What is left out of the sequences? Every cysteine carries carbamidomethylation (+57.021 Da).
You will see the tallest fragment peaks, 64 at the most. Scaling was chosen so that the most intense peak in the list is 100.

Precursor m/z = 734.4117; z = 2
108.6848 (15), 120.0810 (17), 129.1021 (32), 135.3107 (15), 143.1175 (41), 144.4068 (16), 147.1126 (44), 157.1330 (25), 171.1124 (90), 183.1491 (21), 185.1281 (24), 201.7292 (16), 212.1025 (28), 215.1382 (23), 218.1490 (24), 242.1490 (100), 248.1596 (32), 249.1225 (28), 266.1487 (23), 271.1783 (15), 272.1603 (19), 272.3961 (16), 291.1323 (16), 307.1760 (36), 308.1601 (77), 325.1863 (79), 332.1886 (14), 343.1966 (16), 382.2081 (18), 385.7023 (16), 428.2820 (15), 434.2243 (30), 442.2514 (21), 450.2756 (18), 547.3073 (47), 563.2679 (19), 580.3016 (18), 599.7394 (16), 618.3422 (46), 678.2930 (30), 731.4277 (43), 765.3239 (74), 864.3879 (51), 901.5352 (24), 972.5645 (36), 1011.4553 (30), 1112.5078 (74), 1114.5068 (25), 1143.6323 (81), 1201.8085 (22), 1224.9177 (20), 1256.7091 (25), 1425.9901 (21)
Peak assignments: 129.1021 (y1-H2O); 147.1126 (y1); 212.1025 (b2); 248.1596 (y2); 307.1760 (b3-H2O); 308.1601 (b3-NH3); 325.1863 (b3); 382.2081 (b4); 547.3073 (y5); 618.3422 (y6); 731.4277 (y7); 901.5352 (y9); 972.5645 (y10); 1143.6323 (y12); 1256.7091 (y13)
Peptide: NPIGNAGLLAGEITK [0.99]
Monoisotopic mass: 1466.8093 Da
Precursor error: -0.3 ppm
Bond coverage: 10 of 14
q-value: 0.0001
From protein: Very long-chain specific acyl-CoA dehydrogenase, mitochondrial (ACADVL, A0A671WET0)
Position in protein: 498-512
Organism: Sparus aurata
Probably co-isolated: GLAITFVSDETDAK (2+, m/z 733.87): 171.1124 (b2); 218.1490 (y2); 242.1490 (b3); 434.2243 (y4); 563.2679 (y5); 678.2930 (y6); 765.3239 (y7); 864.3879 (y8); 1011.4553 (y9); 1112.5078 (y10)

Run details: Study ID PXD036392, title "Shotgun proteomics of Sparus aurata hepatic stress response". The sample was taken from Sparus aurata. The proteins were cleaved with trypsin. Spectra were acquired on Q Exactive.